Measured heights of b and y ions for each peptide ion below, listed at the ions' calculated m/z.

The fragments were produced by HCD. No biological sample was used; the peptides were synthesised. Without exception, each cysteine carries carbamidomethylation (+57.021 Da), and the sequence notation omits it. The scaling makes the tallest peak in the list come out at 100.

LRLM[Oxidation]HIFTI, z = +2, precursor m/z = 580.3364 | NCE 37
-----
[132.102, 6] (y1)
[233.150, 19] (y2)
[265.660, 1] (b4²⁺)
[270.192, 3] (b2)
[334.189, 51] (b5²⁺)
[380.218, 1] (y3)
[383.277, 2] (b3)
[390.731, 15] (b6²⁺)
[464.265, 4] (b7²⁺)
[530.312, 17] (b4)
[667.371, 100] (b5)
[780.455, 11] (b6)
[927.523, 3] (b7)
-----

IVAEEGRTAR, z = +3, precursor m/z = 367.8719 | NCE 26
-----
[175.119, 2] (y1)
[213.160, 4] (b2)
[246.156, 1] (y2)
[280.667, 5] (y5²⁺)
[345.188, 6] (y6²⁺)
[347.204, 1] (y3)
[409.709, 4] (y7²⁺)
[445.228, 100] (y8²⁺)
[494.762, 48] (y9²⁺)
[560.326, 1] (y5)
[689.369, 1] (y6)
[818.411, 1] (y7)
-----

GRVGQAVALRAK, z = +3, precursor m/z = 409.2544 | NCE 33
-----
[147.113, 18] (y1)
[214.130, 2] (b2)
[218.150, 4] (y2)
[244.171, 3] (y4²⁺)
[249.643, 2] (b5²⁺)
[279.690, 4] (y5²⁺)
[285.161, 6] (b6²⁺)
[313.198, 2] (b3)
[329.224, 3] (y6²⁺)
[370.214, 12] (b8²⁺)
[370.220, 12] (b4)
[374.251, 5] (y3)
[487.335, 26] (y4)
[498.278, 26] (b5)
[504.807, 3] (b10²⁺)
[558.372, 100] (y5)
[569.315, 62] (b6)
[657.441, 23] (y6)
[668.384, 6] (b7)
[728.478, 8] (y7)
[739.421, 2] (b8)
-----

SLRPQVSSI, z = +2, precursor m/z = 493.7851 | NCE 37
-----
[132.102, 63] (y1)
[201.123, 26] (b2)
[219.134, 67] (y2)
[227.642, 1] (b4²⁺)
[291.672, 19] (b5²⁺)
[306.166, 4] (y3)
[341.206, 5] (b6²⁺)
[357.224, 55] (b3)
[384.722, 3] (b7²⁺)
[405.234, 1] (y4)
[428.238, 1] (b8²⁺)
[454.277, 5] (b4)
[533.293, 2] (y5)
[582.336, 100] (b5)
[630.346, 2] (y6)
[681.404, 34] (b6)
[768.436, 33] (b7)
[786.447, 9] (y7)
[855.468, 18] (b8)
[899.531, 1] (y8)
-----

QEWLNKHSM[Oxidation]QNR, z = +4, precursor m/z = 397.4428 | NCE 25
-----
[175.119, 40] (y1)
[289.162, 21] (y2)
[306.152, 3] (y7³⁺)
[326.148, 15] (y5²⁺)
[344.166, 31] (y8³⁺)
[381.861, 81] (y9³⁺)
[394.677, 27] (y6²⁺)
[417.220, 35] (y3)
[443.888, 100] (y10³⁺)
[444.188, 6] (b3)
[458.725, 42] (y7²⁺)
[486.902, 9] (y11³⁺)
[515.746, 89] (y8²⁺)
[557.272, 4] (b4)
[564.256, 5] (y4)
[572.288, 54] (y9²⁺)
[585.772, 10] (b9²⁺)
[651.288, 21] (y5)
[665.328, 7] (y10²⁺)
[788.347, 17] (y6)
-----

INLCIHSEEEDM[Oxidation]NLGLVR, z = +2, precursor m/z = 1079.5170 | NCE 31
-----
[175.119, 44] (y1)
[228.134, 100] (b2)
[274.187, 13] (y2)
[341.218, 69] (b3)
[387.271, 5] (y3)
[444.293, 30] (y4)
[501.249, 73] (b4)
[557.377, 10] (y5)
[614.333, 25] (b5)
[671.420, 15] (y6)
[751.392, 58] (b6)
[772.854, 62] (y13²⁺)
[818.455, 32] (y7)
[829.396, 12] (y14²⁺)
[838.424, 25] (b7)
[909.411, 23] (y15²⁺)
[933.482, 13] (y8)
[965.953, 23] (y16²⁺)
[967.467, 17] (b8)
[1022.975, 20] (y17²⁺)
[1062.525, 25] (y9)
[1096.509, 16] (b9)
[1191.567, 26] (y10)
[1225.552, 10] (b10)
[1320.610, 28] (y11)
[1340.579, 16] (b11)
[1407.642, 79] (y12)
[1544.701, 73] (y13)
[1657.785, 15] (y14)
[1714.741, 5] (b14)
[1817.816, 8] (y15)
-----

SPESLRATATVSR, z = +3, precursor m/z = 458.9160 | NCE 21
-----
[175.119, 1] (y1)
[185.092, 16] (b2)
[231.637, 2] (y4²⁺)
[262.151, 2] (y2)
[267.156, 1] (y5²⁺)
[314.135, 6] (b3)
[317.680, 1] (y6²⁺)
[335.680, 2] (b6²⁺)
[361.219, 4] (y3)
[371.198, 2] (b7²⁺)
[401.167, 1] (b4)
[421.722, 7] (b8²⁺)
[431.249, 4] (y8²⁺)
[457.241, 4] (b9²⁺)
[462.267, 9] (y4)
[487.791, 9] (y9²⁺)
[507.764, 2] (b10²⁺)
[531.307, 46] (y10²⁺)
[533.304, 8] (y5)
[595.828, 100] (y11²⁺)
[600.815, 1] (b12²⁺)
[634.352, 2] (y6)
[644.354, 16] (y12²⁺)
[705.389, 2] (y7)
[741.389, 1] (b7)
[842.437, 1] (b8)
[913.474, 1] (b9)
-----

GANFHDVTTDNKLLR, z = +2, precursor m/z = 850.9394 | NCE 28
-----
[175.119, 53] (y1)
[243.109, 26] (b3)
[527.236, 58] (b5)
[642.263, 50] (b6)
[643.425, 61] (y5)
[656.354, 63] (y11²⁺)
[729.889, 47] (y12²⁺)
[786.910, 47] (y13²⁺)
[859.500, 43] (y7)
[960.547, 89] (y8)
[1059.616, 59] (y9)
[1174.643, 100] (y10)
[1311.702, 63] (y11)
-----

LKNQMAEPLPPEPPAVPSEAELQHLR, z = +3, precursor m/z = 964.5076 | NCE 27
-----
[175.119, 3] (y1)
[242.186, 2] (b2)
[288.203, 2] (y2)
[356.229, 1] (b3)
[425.262, 4] (y3)
[456.734, 1] (b8²⁺)
[484.288, 1] (b4)
[498.267, 1] (y8²⁺)
[541.783, 2] (y9²⁺)
[553.320, 3] (y4)
[561.802, 2] (b10²⁺)
[590.309, 35] (y10²⁺)
[610.329, 1] (b11²⁺)
[615.328, 3] (b5)
[639.844, 5] (y11²⁺)
[666.405, 4] (y5)
[674.850, 1] (b12²⁺)
[675.362, 1] (y12²⁺)
[686.365, 4] (b6)
[723.376, 2] (b13²⁺)
[723.889, 5] (y13²⁺)
[771.903, 1] (b14²⁺)
[772.415, 100] (y14²⁺)
[795.447, 4] (y6)
[807.421, 3] (b15²⁺)
[815.408, 13] (b7)
[836.936, 1] (y15²⁺)
[856.956, 5] (b16²⁺)
[866.484, 6] (y7)
[885.463, 1] (y16²⁺)
[912.461, 3] (b8)
[933.989, 69] (y17²⁺)
[990.531, 1] (y18²⁺)
[995.527, 3] (y8)
[1025.545, 39] (b9)
[1039.057, 4] (y19²⁺)
[1082.559, 5] (y9)
[1103.579, 1] (y20²⁺)
[1122.598, 3] (b10)
[1179.612, 80] (y10)
[1219.650, 1] (b11)
[1278.680, 5] (y11)
[1348.693, 34] (b12)
[1349.717, 24] (y12)
[1446.770, 9] (y13)
[1543.823, 11] (y14)
[1613.836, 1] (b15)
[1672.865, 2] (y15)
[1712.904, 4] (b16)
[1769.918, 3] (y16)
-----